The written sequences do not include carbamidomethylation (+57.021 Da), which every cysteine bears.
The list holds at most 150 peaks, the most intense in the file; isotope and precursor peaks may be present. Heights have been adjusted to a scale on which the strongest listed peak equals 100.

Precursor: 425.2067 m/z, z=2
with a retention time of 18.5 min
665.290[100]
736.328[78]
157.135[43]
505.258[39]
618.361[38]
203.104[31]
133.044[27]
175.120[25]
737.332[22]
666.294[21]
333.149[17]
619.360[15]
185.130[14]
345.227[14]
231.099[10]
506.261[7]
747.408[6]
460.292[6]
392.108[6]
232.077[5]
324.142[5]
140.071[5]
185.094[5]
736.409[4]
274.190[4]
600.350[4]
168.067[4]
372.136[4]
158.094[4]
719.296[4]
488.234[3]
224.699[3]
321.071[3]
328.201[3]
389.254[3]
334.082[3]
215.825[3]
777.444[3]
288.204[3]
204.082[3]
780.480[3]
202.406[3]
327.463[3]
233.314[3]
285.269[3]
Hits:
* LACCAVR	99%
Theoretical neutral mass: 848.3997 Da | Matched intensity: 72% | Precursor neutral mass: 848.399 Da | Order not shown by the fragments: none
Fragment assignments: immonium C(cam) = 133.044, a2 = 157.135, y1-NH3 = 158.094, y1 = 175.120, b2 = 185.130, int. AC-CO = 204.082, int. AC = 232.077, y2 = 274.190, int. CC = 321.071, y3-NH3 = 328.201, y5++ = 333.149, y3 = 345.227, int. ACC = 392.108, y4-NH3 = 488.234, y4 = 505.258, y4 isotope = 506.261, y5 = 665.290, y5 isotope = 666.294, y6-NH3 = 719.296, y6 = 736.328, y6 isotope = 737.332

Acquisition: Protease: trypsin. Peptides were fragmented with HCD and the spectra were recorded on Orbitrap Exploris 480.